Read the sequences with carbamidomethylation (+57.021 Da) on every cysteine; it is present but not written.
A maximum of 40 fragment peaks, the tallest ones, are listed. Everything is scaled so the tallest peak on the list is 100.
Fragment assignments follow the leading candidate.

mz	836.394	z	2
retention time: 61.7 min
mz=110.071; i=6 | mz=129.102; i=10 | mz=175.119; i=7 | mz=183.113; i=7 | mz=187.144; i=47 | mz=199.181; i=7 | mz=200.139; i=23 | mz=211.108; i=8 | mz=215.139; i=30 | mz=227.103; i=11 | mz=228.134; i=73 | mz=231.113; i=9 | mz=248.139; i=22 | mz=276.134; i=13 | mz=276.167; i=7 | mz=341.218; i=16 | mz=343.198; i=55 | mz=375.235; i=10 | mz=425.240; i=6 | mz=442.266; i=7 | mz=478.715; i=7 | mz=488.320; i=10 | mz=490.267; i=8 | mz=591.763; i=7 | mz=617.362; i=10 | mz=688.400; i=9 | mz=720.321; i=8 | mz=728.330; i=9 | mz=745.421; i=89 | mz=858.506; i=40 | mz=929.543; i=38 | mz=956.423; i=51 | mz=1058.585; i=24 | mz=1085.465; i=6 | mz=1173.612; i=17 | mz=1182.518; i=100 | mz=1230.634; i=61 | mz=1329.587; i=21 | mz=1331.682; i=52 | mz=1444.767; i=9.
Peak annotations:
728.330: y6
956.423: y8 +PM
478.715: y8^2
1085.465: y9 +E
1182.518: y10 +P
591.763: y10^2
1329.587: y11 +F
215.139: b2 +TI
343.198: b3 +Q
490.267: b4 +F
129.102: y1-H2O
200.139: y2-H2O
720.321: y12-H2O^2
187.144: a2
Likeliest peptide: TIQFPEPMSYEMAK
Chance of being right: 0.90
Elemental formula: C75H114N16O23S2; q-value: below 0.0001; Source protein: Peptidyl-prolyl cis-trans isomerase (SMUL_2042, A0AA86APA5); Protein positions: 339-352; Organism: Sulfurospirillum multivorans
Likely interfering peptide: LNLTGDEAIGAEIVTR/2 at m/z 836.45, with y1 175.119, b2 228.134, y2 276.167, b3 341.218, y3 375.235, b4 442.266, y4 488.320, y5 617.362, y6 688.400, y7 745.421, y8 858.506, y9 929.543, y10 1058.585, y11 1173.612, y12 1230.634, y13 1331.682, y14 1444.767

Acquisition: Organisms in this study: Sulfurospirillum multivorans and Sulfurospirillum cavolei NBRC 109482. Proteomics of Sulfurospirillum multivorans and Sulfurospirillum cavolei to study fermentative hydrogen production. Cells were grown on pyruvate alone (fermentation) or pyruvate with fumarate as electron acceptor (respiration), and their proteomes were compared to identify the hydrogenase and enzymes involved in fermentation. Conditions of this sample: material: cells; extract: crude extract, short SDS gel cleanup. The digesting enzyme was trypsin. The measurements used Orbitrap Fusion as the mass spectrometer and HCD for fragmentation.